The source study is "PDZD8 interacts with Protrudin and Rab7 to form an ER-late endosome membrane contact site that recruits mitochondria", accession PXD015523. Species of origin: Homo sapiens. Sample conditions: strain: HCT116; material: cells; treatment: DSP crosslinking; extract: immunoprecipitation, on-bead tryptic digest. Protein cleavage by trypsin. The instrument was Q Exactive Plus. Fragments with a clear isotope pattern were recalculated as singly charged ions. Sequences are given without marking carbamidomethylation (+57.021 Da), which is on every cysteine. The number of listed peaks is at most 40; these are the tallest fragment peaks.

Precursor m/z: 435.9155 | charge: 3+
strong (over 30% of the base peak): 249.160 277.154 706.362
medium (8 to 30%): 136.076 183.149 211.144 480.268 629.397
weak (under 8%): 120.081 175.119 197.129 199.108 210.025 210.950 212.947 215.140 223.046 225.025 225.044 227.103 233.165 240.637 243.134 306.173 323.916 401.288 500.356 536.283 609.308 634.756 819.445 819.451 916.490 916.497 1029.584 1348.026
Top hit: IYIPLPEPHAR
Match probability: 99%
PTMs: none; Chemical formula: C62H96N16O15; Error: +0.4 ppm; Bonds covered: 7 of 10; Precursor neutral mass: 1304.725 Da; Order not shown by the fragments: I1-Y2, P8-A10
Fragment ions:
136.08 imm(Y)
175.12 y1
183.15 int(IP-CO)
199.11 int(PE-CO)
211.14 int(IP)
227.10 int(PE)
240.64 y4++
249.16 a2
277.15 b2
306.17 y8+++
480.27 y4
609.31 y5
706.36 y6
819.45 y7
916.50 y8
1029.58 y9